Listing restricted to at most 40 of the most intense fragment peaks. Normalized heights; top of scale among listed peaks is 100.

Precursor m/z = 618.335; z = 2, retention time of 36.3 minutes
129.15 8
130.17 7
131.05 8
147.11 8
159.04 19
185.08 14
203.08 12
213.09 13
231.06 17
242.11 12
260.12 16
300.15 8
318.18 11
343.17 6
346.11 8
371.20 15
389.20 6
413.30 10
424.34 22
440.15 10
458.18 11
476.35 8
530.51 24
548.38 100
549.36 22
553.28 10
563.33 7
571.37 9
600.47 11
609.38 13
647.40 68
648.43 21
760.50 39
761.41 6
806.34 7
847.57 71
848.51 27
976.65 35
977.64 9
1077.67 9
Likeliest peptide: SATESIVPYLR (99%)
Explained intensity: 74%
Bonds covered: 6 of 10
Precursor neutral mass: 1234.655 Da
Order not shown by the fragments: S1-A2, P8-R11
Peak labels: 548.38: y4, 647.40: y5, 760.50: y6, 847.57: y7, 424.34: y7++, 976.65: y8, 1077.67: y9, 159.04: b2, 260.12: b3, 389.20: b4, 476.35: b5, 242.11: b3-H2O, 371.20: b4-H2O, 458.18: b5-H2O, 571.37: b6-H2O, 131.05: a2, 609.38: p-H2O++, 549.36: y4 isotope, 648.43: y5 isotope, 761.41: y6 isotope, 848.51: y7 isotope, 977.64: y8 isotope

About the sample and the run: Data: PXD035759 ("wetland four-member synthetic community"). Recorded for this sample: organism: Ruminiclostridium cellulolyticum + Desulfovibrio vulgaris + Methanospirillum hungatei + Methanosaeta concilii; strain: H10 + Hildenborough + JF-1 + GP6; material: cells (quad-culture cell pellet); medium: modified VM medium with 10 g/L cellulose. The protein sample was treated with trypsin for digestion. Spectra from LTQ Orbitrap Elite, fragmentation method HCD. Low-resolution MS/MS; allow 0.5 m/z on fragment masses.